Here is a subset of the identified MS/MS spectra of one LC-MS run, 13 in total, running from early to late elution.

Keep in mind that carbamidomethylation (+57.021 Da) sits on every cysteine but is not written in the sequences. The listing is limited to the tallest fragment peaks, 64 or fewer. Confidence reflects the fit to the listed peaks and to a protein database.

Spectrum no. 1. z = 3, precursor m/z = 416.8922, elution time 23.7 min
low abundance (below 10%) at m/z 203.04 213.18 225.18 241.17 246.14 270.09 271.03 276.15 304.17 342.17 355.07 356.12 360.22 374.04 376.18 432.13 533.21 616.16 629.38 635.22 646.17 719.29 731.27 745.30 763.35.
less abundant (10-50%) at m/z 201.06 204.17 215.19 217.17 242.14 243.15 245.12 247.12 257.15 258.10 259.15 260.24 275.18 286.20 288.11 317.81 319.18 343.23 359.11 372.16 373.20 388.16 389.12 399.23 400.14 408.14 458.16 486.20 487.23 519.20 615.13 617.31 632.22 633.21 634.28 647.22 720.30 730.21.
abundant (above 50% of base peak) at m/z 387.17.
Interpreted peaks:
387.17  b3
486.20  b4
275.18  y2
258.10  b2
359.11  a3
730.21  b6
519.20  y4
487.23  b4+i
317.81  y5²⁺
257.15  y2-H2O
763.35  y6
731.27  b6+i
Top candidate: RTEVEDMLKK (99%)

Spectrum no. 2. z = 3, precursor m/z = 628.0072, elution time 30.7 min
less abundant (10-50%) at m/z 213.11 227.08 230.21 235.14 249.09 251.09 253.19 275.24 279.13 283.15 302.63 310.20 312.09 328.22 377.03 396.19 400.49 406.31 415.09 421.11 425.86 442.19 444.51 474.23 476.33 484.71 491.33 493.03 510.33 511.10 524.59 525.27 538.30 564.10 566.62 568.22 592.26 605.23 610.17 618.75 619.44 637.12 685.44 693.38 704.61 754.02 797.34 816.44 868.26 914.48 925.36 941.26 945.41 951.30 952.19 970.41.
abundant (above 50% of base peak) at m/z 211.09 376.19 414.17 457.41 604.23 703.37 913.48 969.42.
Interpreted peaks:
703.37  y6
457.41  y8²⁺
414.17  b3
604.23  y5
913.48  y8
376.19  y3
969.42  b9
868.26  b8 or b16²⁺
491.33  y4
816.44  y7
914.48  y8+i
249.09  a2
605.23  y5+i
396.19  b3-H2O
415.09  b3+i
275.24  y2
970.41  b9+i
476.33  b9-H2O²⁺
406.31  b7²⁺
474.23  y4-NH3
754.02  b14²⁺
302.63  y5²⁺
377.03  y3+i
Top candidate: YLHPENGGTPLVIDTKK (99%)

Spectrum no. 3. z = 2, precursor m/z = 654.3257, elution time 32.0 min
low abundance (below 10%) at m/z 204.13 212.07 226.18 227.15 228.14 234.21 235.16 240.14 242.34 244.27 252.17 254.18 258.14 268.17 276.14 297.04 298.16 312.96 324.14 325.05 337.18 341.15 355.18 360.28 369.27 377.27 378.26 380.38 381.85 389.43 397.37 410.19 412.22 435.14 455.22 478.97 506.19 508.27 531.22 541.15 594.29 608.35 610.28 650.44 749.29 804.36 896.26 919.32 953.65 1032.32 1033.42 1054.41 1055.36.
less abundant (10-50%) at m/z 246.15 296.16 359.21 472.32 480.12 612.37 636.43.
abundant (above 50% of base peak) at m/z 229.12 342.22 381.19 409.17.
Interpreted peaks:
296.16  b5²⁺
359.21  y5²⁺
919.32  y7
258.14  b2-H2O
276.14  b2
804.36  y6
531.22  y4
Top candidate: M(ox)KIDSWLNER (90%)

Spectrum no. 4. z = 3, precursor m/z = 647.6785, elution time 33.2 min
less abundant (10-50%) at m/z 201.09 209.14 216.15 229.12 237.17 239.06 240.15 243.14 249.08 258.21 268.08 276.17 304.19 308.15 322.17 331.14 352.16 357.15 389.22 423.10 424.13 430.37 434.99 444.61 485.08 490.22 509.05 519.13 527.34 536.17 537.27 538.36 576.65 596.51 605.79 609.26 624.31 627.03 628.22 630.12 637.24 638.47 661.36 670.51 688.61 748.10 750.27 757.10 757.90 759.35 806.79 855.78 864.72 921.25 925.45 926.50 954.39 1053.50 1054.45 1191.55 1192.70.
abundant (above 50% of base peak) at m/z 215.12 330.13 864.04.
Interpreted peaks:
215.12  b2
330.13  b3
864.04  y15²⁺
276.17  y2
352.16  y9³⁺
757.10  y13²⁺
537.27  b10²⁺
688.61  y12²⁺
490.22  y4
389.22  y3
509.05  b9²⁺
637.24  b6
596.51  y10²⁺
925.45  y8
750.27  b7
609.26  y5-H2O or a6
1191.55  y10
Top candidate: TLDVHALHEGIQHTIEK (99%)

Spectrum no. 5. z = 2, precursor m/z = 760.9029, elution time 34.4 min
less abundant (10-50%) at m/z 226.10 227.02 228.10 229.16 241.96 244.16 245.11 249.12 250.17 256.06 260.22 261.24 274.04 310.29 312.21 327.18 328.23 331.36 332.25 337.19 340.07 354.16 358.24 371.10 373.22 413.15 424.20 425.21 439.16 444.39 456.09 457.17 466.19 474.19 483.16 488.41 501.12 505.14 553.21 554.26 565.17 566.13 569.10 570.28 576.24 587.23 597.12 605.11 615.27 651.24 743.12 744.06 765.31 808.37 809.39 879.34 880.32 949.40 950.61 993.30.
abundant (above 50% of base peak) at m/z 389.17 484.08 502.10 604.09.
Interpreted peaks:
553.21  y5
256.06  b3-H2O
373.22  b4
808.37  y8
274.04  b3
456.09  y4
501.12  a6
244.16  y2
226.10  y2-H2O
439.16  y4-NH3
879.34  y9
Top candidate: GDTVGVIAPASPPDPK (90%)

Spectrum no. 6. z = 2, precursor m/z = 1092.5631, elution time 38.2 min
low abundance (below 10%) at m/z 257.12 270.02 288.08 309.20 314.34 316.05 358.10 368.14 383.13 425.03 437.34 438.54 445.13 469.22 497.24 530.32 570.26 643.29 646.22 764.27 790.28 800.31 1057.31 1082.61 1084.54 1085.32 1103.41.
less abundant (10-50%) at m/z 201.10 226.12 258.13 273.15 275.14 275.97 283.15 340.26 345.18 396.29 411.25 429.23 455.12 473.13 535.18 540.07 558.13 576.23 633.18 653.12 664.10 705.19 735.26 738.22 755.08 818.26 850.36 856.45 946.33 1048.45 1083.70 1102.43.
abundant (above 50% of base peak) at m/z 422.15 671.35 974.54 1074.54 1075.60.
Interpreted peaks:
974.54  y8
273.15  y2-NH3
1083.70  parent-H2O²⁺
1102.43  y9
473.13  b5
455.12  b5-H2O
201.10  b2
633.18  y5
738.22  b8-NH3
345.18  b4
850.36  b9-H2O
856.45  y15²⁺
288.08  b3
1103.41  y9+i
270.02  b3-H2O
445.13  a5
570.26  b6
764.27  y6
1082.61  b11
Top candidate: EASGKPANITLQPLMTNQDR (99%)

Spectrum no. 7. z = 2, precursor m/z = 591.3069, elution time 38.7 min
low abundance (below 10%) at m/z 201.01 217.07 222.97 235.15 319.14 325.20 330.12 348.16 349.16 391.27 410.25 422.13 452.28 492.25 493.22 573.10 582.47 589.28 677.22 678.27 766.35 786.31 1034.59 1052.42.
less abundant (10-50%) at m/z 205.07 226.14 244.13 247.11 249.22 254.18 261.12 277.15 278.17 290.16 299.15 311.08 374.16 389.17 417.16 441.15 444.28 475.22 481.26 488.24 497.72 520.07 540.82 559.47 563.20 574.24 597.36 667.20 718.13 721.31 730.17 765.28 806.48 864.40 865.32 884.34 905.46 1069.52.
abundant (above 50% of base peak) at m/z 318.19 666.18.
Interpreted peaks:
666.18  y5
318.19  b3
290.16  a3
261.12  y2-NH3
765.28  y6
864.40  y7
205.07  b2
389.17  a4
667.20  y5+i
865.32  y7+i
441.15  y3
417.16  b4
766.35  y6+i
1034.59  y9
582.47  parent-H2O²⁺
Top candidate: M(ox)GLVVPQYMK (99%)

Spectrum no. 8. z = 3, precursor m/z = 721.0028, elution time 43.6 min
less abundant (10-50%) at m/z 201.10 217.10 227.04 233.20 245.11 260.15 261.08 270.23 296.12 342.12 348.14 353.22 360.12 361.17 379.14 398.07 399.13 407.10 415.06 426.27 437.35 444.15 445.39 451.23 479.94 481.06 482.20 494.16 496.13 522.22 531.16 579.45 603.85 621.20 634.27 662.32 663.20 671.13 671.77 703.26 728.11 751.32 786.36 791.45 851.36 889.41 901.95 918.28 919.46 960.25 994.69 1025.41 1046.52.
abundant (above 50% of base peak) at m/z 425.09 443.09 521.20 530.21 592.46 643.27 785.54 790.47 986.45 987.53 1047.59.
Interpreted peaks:
785.54  y15²⁺
521.20  y4
592.46  y11²⁺
851.36  y16²⁺
227.04  b2-H2O
1046.52  y10
217.10  a2
728.11  y14²⁺
671.77  y13²⁺
361.17  y3
634.27  y5
621.20  y12²⁺
918.28  y8
522.22  y4+i
260.15  y2
245.11  b2
360.12  b3
960.25  b9-H2O
Top candidate: EDDTMDITGHGAGNLICTLK (99%)

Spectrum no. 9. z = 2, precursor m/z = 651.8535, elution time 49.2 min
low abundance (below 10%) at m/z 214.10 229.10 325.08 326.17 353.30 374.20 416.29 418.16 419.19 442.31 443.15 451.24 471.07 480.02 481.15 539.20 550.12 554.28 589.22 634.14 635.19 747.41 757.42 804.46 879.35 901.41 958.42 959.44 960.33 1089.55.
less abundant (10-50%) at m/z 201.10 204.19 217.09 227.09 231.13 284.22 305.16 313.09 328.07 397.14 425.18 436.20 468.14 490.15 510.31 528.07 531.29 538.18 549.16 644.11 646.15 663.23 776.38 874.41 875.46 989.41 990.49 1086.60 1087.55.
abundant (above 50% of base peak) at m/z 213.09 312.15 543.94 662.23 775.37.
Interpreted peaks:
543.94  y10²⁺
775.37  y7
662.23  y6
1086.60  y10
549.16  y5
989.41  y9
874.41  y8
436.20  y4
217.09  b2
305.16  y3
663.23  y6+i
776.38  y7+i
1087.55  y10+i
528.07  b5
990.49  y9+i
875.46  y8+i
204.19  y2
510.31  b5-H2O
419.19  y4-NH3
418.16  y4-H2O
757.42  y7-H2O
550.12  y5+i
Top candidate: TDPDVIILMTGK (99%)

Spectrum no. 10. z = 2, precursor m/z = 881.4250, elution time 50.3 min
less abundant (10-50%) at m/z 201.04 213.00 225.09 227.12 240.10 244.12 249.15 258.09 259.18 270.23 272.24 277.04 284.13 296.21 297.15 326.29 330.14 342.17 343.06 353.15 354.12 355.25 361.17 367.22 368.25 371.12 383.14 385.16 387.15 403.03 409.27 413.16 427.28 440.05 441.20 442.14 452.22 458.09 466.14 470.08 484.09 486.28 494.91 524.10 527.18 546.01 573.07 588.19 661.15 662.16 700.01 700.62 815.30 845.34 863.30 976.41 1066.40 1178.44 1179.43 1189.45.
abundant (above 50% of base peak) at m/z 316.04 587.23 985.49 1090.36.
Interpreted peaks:
587.23  y5
316.04  b3
985.49  y9
588.19  y5+i
573.07  b6-H2O
815.30  y7
361.17  y3
Top candidate: GEEM(ox)AGWGLDLPETIK (90%)

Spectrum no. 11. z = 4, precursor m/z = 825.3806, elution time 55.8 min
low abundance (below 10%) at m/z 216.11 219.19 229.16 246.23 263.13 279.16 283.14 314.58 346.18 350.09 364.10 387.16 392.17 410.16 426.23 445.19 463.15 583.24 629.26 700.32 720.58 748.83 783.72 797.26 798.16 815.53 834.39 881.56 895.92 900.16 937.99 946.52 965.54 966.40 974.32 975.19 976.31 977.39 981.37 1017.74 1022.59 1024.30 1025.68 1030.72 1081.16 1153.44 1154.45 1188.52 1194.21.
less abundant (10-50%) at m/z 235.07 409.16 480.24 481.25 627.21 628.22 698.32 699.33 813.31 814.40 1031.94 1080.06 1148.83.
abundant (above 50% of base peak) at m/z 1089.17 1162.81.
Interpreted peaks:
480.24  y4
627.21  y5
813.31  y7
698.32  y6
814.40  y7+i
409.16  y3
628.22  y5+i
699.33  y6+i
481.25  y4+i
976.31  y8
410.16  y3+i
246.23  y2
216.11  b2
797.26  b12²⁺
392.17  y3-NH3
463.15  y4-NH3
Top candidate: NTYWDDRYLDNHPVTGIDFYDAFAYAR (90%)

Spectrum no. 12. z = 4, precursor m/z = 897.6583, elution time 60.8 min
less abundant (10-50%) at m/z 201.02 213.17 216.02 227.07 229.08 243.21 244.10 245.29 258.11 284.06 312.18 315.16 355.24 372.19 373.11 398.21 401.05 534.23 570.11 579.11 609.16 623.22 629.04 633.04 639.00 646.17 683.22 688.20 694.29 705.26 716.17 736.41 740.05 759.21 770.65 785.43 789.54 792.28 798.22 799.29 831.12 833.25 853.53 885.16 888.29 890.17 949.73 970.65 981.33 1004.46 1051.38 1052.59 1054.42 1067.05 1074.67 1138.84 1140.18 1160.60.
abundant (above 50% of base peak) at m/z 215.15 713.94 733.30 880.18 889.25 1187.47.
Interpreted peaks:
888.29  b9
1138.84  y19²⁺
759.21  b8
646.17  b7
258.11  b6²⁺
609.16  y5
Top candidate: GDPSSAMLEVLDPEQNSSFSDHYIEETFDLSK (90%)

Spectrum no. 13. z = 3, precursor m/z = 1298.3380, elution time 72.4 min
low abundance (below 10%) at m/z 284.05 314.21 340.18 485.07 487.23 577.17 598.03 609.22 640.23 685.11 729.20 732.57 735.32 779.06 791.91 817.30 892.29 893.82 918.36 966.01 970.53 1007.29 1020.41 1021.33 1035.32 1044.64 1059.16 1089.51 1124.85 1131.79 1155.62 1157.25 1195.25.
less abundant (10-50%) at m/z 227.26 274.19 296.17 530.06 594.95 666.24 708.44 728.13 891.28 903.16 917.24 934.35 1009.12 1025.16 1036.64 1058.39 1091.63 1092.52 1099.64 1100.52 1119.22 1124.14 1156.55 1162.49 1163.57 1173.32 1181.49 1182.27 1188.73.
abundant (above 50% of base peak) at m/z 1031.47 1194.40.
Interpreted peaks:
1194.40  y33³⁺
1031.47  y19²⁺
917.24  b17²⁺
1099.64  y20²⁺
1162.49  y10
296.17  b3-H2O
1091.63  y9
891.28  y7
934.35  b9
1092.52  y9+i
1163.57  y10+i
1156.55  y21²⁺
1181.49  b22²⁺
728.13  y6
1058.39  b20²⁺
1124.14  b21²⁺
274.19  y2
1009.12  b19²⁺
314.21  b3 or b6²⁺
1020.41  y8
487.23  y4
1035.32  b10
609.22  b6-H2O
1089.51  y30³⁺
892.29  y7+i
729.20  y6+i
791.91  b15²⁺
1021.33  y8+i
Top candidate: LSLPESVAHTLGDYVLHPSVMDGALQAAEYLQNVVR (90%)

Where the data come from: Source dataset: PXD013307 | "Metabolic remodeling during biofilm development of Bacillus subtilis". Material from Bacillus subtilis subsp. subtilis NCIB 3610 = ATCC 6051 = DSM 10 was analysed. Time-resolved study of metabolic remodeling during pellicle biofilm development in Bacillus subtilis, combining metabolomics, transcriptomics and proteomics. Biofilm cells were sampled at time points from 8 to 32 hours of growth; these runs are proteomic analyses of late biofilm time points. Experimental condition: strain: NCIB 3610; material: pellicle biofilm cells; time: 32 h. Cleaved with trypsin. The fragmentation method was HCD. Fragments were measured at unit resolution, so match them within 0.5 m/z.